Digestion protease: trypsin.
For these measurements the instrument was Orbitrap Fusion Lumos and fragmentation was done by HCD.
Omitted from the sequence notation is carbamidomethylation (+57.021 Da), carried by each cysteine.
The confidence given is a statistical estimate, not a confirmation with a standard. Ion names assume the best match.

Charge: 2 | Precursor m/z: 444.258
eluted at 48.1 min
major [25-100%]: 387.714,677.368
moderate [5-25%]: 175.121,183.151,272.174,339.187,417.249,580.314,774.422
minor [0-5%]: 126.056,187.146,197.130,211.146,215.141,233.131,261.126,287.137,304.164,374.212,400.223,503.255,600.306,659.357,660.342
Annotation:
y1: 175.121
a2: 183.151
b2: 211.146
int. PY-CO: 233.131
int. PY: 261.126
y2-NH3: 287.137
y2: 304.164
y5 2+: 339.187
int. PYL: 374.212
y6 2+: 387.714
y3-NH3: 400.223
y3: 417.249
int. PYLE: 503.255
y4: 580.314
int. PPYLE: 600.306
y5-H2O: 659.357
y5-NH3: 660.342
y5: 677.368
y6: 774.422
ID: LPPYLER
Chance of being right: 99%
Other candidates: nothing close
Modified residues: none
Chemical formula: C42H66N10O11
Calculated monoisotopic mass: 886.4913 Da
Explained intensity: 94%
Backbone bonds with an ion: 6 of 6
Species: Homo sapiens
Neutral mass: 886.501 Da